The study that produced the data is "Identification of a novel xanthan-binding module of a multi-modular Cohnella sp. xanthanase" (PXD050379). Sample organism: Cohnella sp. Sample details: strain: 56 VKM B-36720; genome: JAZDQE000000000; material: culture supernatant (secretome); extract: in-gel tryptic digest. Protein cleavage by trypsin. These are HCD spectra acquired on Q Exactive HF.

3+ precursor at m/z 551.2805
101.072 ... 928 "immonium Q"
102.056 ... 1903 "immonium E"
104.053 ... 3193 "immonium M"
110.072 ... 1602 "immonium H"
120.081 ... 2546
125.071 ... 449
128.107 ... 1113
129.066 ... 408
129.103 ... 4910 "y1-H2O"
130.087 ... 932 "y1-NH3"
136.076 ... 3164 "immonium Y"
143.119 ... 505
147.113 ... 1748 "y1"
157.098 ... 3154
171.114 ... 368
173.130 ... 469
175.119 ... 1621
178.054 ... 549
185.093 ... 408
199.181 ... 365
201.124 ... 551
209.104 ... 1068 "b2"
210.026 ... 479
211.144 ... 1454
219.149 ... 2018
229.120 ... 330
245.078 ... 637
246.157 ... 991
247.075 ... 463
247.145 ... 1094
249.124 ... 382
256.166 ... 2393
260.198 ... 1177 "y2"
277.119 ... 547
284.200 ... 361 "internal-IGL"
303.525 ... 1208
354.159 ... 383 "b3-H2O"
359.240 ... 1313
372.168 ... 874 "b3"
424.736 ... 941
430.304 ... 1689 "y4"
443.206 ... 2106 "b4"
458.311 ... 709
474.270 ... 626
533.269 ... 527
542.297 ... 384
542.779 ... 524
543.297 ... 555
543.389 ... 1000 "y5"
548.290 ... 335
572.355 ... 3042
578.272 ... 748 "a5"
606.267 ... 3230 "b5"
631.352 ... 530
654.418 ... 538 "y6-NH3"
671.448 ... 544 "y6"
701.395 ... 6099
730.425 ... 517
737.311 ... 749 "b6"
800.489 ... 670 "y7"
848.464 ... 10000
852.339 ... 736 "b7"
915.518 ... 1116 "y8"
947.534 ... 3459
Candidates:
- HAYAYMDEQIGLLK, probability 0.99
Elemental formula: C75H114N18O22S
Monoisotopic mass: 1650.8076 Da
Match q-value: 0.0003
From protein: Alanine--tRNA ligase (alaS, A0ABT6TIS6)